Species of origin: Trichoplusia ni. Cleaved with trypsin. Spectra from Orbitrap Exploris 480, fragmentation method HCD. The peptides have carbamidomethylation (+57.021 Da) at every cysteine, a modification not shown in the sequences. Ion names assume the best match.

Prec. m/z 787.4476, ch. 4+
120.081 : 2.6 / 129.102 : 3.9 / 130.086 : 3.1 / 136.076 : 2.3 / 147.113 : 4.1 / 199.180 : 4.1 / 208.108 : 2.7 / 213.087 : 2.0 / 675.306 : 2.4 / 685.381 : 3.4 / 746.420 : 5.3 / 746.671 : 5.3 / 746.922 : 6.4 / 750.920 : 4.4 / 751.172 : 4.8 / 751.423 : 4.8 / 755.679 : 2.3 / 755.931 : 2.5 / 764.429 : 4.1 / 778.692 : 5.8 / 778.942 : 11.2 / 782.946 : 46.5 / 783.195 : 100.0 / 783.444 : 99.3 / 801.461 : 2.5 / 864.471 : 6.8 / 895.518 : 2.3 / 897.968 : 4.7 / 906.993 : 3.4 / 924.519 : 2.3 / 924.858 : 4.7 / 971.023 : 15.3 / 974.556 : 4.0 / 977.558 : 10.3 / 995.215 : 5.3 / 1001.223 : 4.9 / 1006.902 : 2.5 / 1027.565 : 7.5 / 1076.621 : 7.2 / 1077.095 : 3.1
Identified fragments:
147.113  y1
764.429  y13^2
906.993  y16^2
971.023  y18^2
1027.565  y19^2
1077.095  y20^2
974.556  y27^3
1006.902  y28^3
685.381  b6
129.102  y1-18
130.086  y1-17
208.108  b2-18
864.471  b8-17
977.558  b9-17
1076.621  b10-17
801.461  b16-18^2
782.946  p-18^4
783.195  p-17^4
213.087  internal-PD
120.081  imm F
783.444  p-17^4 isotope
Top hit: QPGFVRPVIVLGAVADIARERLLTESPDK
Certainty: 90%
Close rivals: -
PTMs: none
Matched intensity: 80%
Backbone bonds with an ion: 9 of 28
Organism: Trichoplusia ni
Neutral mass: 3145.761 Da
Residues whose order the peaks leave open: G3-R6, P7-I9, G12-A13, V14-D16, I17-D28